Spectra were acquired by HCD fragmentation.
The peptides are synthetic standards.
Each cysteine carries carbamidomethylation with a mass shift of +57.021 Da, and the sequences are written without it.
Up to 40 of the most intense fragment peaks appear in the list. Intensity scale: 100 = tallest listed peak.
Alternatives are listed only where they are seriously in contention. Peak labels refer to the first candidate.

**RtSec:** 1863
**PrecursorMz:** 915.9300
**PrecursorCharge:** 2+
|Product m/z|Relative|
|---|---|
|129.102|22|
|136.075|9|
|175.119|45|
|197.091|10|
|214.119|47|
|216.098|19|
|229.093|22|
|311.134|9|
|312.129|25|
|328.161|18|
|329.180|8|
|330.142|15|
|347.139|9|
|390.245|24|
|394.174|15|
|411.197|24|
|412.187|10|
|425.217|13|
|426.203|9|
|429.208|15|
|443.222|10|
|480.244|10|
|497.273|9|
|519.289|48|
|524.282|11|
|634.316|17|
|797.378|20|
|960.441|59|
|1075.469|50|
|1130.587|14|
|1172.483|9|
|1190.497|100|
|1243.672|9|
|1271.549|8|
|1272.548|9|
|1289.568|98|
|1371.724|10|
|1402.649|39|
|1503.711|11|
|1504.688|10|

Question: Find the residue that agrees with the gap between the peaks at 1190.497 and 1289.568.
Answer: Here the gap is 99.071, a match for valine (V) with its residue mass of 99.068.

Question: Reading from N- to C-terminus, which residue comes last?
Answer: R = arginine.

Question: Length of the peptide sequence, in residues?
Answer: 15 residues in total.

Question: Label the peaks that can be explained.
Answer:
ion	m/z
immonium Y	136.075
y1	175.119
b2-NH3	197.091
b2	214.119
int(NT)	216.098
int(NN)	229.093
b3-NH3	311.134
int(NNT-H2O)	312.129
b3	328.161
int(NTL)	329.180
int(NNT)	330.142
y3	390.245
b4-H2O	411.197
b4-NH3	412.187
b4	429.208
int(NNTL)	443.222
y4	519.289
b5-H2O	524.282
y5	634.316
y6	797.378
y7	960.441
y8	1075.469
y9-H2O	1172.483
y9	1190.497
y10-H2O	1271.549
y10-NH3	1272.548
y10	1289.568
y11	1402.649

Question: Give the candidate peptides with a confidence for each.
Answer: VNNTLVDDYYDESKR
Certainty: almost certain, 99%
Also possible: none close

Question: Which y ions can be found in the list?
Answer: y1, y3, y4, y5, y6, y7, y8, y9, y10 and y11.

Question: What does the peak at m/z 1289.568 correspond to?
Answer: That's y10 at m/z 1289.568, in other words the last 10 residues (VDDYYDESKR), charge 1+.